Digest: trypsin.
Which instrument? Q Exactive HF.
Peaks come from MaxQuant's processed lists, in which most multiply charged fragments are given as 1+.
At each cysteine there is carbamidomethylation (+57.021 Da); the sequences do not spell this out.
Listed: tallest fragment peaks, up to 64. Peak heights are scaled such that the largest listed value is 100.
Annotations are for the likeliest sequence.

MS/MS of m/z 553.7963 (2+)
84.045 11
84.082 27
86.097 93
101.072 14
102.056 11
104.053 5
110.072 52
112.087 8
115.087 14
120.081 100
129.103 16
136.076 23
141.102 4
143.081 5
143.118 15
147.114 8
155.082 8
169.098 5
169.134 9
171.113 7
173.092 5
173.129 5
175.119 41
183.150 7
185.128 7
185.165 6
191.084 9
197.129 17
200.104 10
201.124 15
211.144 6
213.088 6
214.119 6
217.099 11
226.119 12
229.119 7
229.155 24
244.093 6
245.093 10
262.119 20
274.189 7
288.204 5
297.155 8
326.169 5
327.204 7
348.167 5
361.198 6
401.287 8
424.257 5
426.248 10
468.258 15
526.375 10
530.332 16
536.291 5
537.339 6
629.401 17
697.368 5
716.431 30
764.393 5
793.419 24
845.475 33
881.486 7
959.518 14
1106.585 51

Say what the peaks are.
y1+ +R at 175.119, y2+ +L at 288.204, y3+ +L at 401.287, y4+ +E at 530.332, y5+ +V at 629.401, y6+ +S at 716.431, y7+ +E at 845.475, y8+ +N at 959.518, b2+ +FN at 262.119, b2-NH3+ at 245.093, precursor+ at 1106.585, imm. E-H2O at 84.045, imm. L/I at 86.097, imm. E at 102.056, imm. R-NH3 at 112.087, imm. F at 120.081

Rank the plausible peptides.
* FNESVELLR (0.99)

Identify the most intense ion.
At m/z 120.081 the ion is imm. F, which denotes the immonium ion of phenylalanine.

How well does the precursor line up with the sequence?
A theoretical m/z of 553.7957 puts the error at +1.1 ppm.

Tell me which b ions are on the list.
b2.